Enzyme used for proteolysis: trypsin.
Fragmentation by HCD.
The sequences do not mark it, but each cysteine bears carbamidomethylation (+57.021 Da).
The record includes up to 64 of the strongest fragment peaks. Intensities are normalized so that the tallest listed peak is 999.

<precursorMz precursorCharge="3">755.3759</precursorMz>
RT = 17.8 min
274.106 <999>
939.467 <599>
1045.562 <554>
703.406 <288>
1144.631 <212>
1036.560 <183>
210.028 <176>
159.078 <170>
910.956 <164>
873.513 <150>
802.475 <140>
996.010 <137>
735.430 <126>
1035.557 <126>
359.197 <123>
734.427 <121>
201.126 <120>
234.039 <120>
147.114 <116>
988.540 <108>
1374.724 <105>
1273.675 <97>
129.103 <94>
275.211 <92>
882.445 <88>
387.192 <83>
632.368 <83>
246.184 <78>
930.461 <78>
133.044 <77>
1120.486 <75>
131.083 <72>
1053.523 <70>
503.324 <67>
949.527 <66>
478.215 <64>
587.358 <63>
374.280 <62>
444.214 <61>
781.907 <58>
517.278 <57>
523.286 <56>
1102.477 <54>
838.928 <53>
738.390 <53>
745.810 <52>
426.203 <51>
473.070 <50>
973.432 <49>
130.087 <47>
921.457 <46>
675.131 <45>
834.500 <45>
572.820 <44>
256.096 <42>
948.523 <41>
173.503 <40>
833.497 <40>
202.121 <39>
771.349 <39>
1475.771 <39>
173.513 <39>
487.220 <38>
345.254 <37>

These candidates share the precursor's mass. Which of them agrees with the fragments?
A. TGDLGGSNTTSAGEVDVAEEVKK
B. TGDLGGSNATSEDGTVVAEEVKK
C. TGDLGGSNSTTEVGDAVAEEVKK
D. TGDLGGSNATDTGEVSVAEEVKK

C.

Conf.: 0.99
Fragment ions: 147.11 y1; 275.21 y2; 374.28 y3; 503.32 y4; 632.37 y5; 703.41 y6; 802.48 y7; 873.51 y8; 988.54 y9; 1045.56 y10; 523.29 y10++; 1144.63 y11; 572.82 y11++; 1273.68 y12; 1374.72 y13; 1475.77 y14; 738.39 y14++; 781.91 y15++; 838.93 y16++; 882.45 y17++; 910.96 y18++; 939.47 y19++; 996.01 y20++; 1053.52 y21++; 159.08 b2; 274.11 b3; 387.19 b4; 444.21 b5; 1120.49 b12; 129.10 y1-H2O; 130.09 y1-NH3; 930.46 y19-H2O++; 256.10 b3-H2O; 426.20 b5-H2O; 973.43 b11-H2O; 1102.48 b12-H2O; 131.08 a2; 359.20 a4